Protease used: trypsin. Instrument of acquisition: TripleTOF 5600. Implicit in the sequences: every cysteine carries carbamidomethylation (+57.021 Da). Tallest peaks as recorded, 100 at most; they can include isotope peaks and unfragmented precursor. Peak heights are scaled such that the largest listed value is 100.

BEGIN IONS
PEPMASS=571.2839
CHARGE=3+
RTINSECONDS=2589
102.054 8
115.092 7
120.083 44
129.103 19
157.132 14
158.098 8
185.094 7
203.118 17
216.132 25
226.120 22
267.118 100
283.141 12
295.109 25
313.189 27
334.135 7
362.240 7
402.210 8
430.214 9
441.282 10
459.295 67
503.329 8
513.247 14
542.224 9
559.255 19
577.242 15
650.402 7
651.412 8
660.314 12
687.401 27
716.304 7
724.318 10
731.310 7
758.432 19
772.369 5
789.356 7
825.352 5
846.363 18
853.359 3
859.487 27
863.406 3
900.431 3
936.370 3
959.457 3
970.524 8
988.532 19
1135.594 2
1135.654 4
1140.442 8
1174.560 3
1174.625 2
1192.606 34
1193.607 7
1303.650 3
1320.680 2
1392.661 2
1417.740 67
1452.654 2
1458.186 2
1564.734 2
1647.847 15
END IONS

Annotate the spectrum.
y(3): 362.240
y(4): 459.295
y(6): 687.401
y(7): 758.432
y(8): 859.487
y(9): 988.532
y(10): 1135.594
y(11): 1192.606
y(12): 1320.680
y(13): 1417.740
b(2): 295.109
b(5): 577.242
b(6): 724.318
b(7): 853.359
y(1)-H2O: 129.103
y(4)-H2O: 441.282
y(9)-H2O: 970.524
y(11)-H2O: 1174.625
y(12)-NH3: 1303.650
b(5)-CH4SO: 513.247
b(6)-CH4SO: 660.314
b(7)-CH4SO: 789.356
a(2): 267.118
int(SK): 216.132
int(PQ): 226.120
int(PQG): 283.141
int(PSK): 313.189
imm. E: 102.054
imm. F: 120.083
y(11)+i: 1193.607

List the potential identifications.
1) M(ox)FPQGFETADLPSKK (99%)

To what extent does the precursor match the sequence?
+0.7 ppm, based on a calculated m/z of 571.2835.

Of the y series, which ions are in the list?
y3, y4, y6, y7, y8, y9, y10, y11, y12 and y13.